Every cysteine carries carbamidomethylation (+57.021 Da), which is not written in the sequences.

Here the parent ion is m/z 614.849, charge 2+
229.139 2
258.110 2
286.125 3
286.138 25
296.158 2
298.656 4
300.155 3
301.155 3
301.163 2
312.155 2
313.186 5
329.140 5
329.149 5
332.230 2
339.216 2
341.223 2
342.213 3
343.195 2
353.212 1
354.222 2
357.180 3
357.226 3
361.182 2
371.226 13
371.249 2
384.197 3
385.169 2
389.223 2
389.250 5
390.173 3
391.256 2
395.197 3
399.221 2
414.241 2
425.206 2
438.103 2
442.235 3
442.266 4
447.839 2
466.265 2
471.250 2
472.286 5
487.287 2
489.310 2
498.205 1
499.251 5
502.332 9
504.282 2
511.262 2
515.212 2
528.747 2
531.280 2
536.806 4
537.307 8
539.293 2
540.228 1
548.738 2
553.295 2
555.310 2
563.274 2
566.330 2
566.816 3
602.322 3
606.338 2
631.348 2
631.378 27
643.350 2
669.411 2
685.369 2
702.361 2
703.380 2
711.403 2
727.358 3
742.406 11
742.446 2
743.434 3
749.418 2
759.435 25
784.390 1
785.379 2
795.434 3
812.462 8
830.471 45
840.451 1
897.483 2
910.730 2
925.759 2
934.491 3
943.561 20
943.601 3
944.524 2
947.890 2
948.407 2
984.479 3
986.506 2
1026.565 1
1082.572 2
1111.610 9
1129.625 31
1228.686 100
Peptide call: VGEIAQELGKGK - confident
Formula: C53H93N15O18
Calculated mass: 1227.6823 Da
Intensity explained: 67%
Cleavages seen: 10 of 11
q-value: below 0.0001
From protein: Tryptophan synthase beta chain (trpB, P12290)
Precursor neutral mass: 1227.683 Da
What each peak is:
* 258.110 = internal-QE
* 286.138 = b3
* 300.155 = internal-GEI
* 313.186 = internal-IAQ
* 332.230 = y3
* 371.226 = a4
* 389.250 = y4
* 399.221 = b4
* 472.286 = y9 2+
* 502.332 = y5
* 504.282 = b10-H2O 2+
* 536.806 = y10 2+
* 606.338 = precursor-NH3 2+
* 631.378 = y6
* 727.358 = b7
* 742.406 = y7-NH3
* 759.435 = y7
* 812.462 = y8-H2O
* 830.471 = y8
* 840.451 = b8
* 897.483 = b9
* 943.561 = y9
* 1082.572 = b11
* 1111.610 = y11-H2O
* 1129.625 = y11
* 1228.686 = precursor

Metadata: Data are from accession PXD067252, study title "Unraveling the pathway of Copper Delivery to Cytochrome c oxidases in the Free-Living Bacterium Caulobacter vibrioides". In terms of species, the sample is from Caulobacter vibrioides NA1000. Proteins were proteolysed with trypsin. These spectra were measured on timsTOF Pro.